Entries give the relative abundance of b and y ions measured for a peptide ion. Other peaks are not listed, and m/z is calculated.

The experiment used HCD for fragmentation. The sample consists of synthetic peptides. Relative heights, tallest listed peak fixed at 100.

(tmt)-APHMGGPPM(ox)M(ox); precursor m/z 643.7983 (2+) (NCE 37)
'390.70': 100 [b6^2];
'780.40': 45 [b6];
'439.23': 39 [b7^2];
'535.32': 36 [b3];
'301.21': 22 [b1];
'723.38': 19 [b5];
'666.36': 14 [b4];
'362.19': 13 [b5^2];
'507.19': 12 [y4];
'410.14': 11 [y3];
'398.26': 8 [b2];
'561.28': 6 [b9^2];
'166.05': 5 [y1];
'487.76': 4 [b8^2];
'877.46': 3 [b7];
'313.09': 2 [y2];
'564.22': 2 [y5]

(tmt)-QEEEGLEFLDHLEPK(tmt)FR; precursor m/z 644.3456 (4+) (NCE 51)
'120.08': 100 [immonium F];
'487.27': 86 [b2];
'358.23': 69 [b1];
'616.31': 66 [b3];
'802.38': 62 [b5];
'745.36': 37 [b4];
'776.50': 27 [y4];
'175.12': 24 [y1];
'388.75': 20 [y4^2];
'578.35': 15 [y7^2];
'509.82': 11 [y6^2];
'915.46': 9 [b6];
'905.54': 8 [y5];
'322.19': 7 [y2];
'1018.62': 7 [y6];
'453.27': 6 [y5^2];
'1044.50': 4 [b7];
'635.86': 3 [y8^2];
'424.24': 2 [y8^3];
'1155.68': 2 [y7];
'679.45': 1 [y3];
'692.40': 1 [y9^2]

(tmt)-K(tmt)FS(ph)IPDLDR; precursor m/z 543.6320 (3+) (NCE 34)
'175.12': 100 [y1];
'403.23': 77 [y3];
'615.31': 39 [y5];
'613.83': 26 [b6^2];
'728.39': 24 [y6];
'294.22': 20 [b1^2];
'367.75': 17 [b2^2];
'727.89': 12 [b8^2];
'451.25': 6 [b3^2];
'308.16': 4 [y5^2];
'518.26': 3 [y4]

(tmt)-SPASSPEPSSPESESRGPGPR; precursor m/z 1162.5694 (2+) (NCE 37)
'317.20': 100 [b1];
'885.45': 75 [b7];
'659.36': 65 [b5];
'483.27': 54 [y5];
'1004.47': 53 [y20^2];
'572.32': 52 [b4];
'720.35': 44 [y14^2];
'485.29': 36 [b3];
'1439.69': 33 [y14];
'726.40': 32 [y7];
'942.48': 26 [y9];
'426.25': 23 [y4];
'833.40': 17 [y16^2];
'1069.54': 15 [b9];
'1168.57': 13 [y11];
'1156.57': 12 [b10];
'175.12': 11 [y1];
'1075.51': 11 [b20^2];
'1382.66': 10 [b12];
'1665.78': 10 [y16];
'272.17': 9 [y2];
'876.91': 9 [y17^2];
'920.43': 7 [y18^2];
'1598.74': 7 [b14];
'639.37': 6 [y6];
'855.44': 5 [y8];
'982.50': 5 [b8];
'584.79': 3 [y11^2]

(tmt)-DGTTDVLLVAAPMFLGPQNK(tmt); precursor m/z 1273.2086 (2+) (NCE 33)
'1260.70': 100 [y9];
'345.20': 97 [b1];
'772.45': 72 [y5];
'1044.58': 69 [b8];
'719.34': 64 [b5];
'1143.65': 63 [b9];
'1285.72': 56 [b11];
'931.49': 53 [b7];
'1214.68': 50 [b10];
'1402.77': 47 [y11];
'715.43': 38 [y4];
'818.41': 37 [b6];
'1331.73': 36 [y10];
'885.54': 22 [y6];
'1501.84': 20 [y12];
'1032.60': 18 [y7];
'376.28': 16 [y1];
'490.32': 14 [y2];
'1614.92': 8 [y13];
'503.27': 6 [b3];
'604.31': 5 [b4];
'1728.01': 4 [y14];
'1163.64': 3 [y8];
'1513.81': 3 [b13];
'1660.88': 3 [b14];
'402.22': 2 [b2];
'1773.97': 2 [b15];
'1827.08': 2 [y15]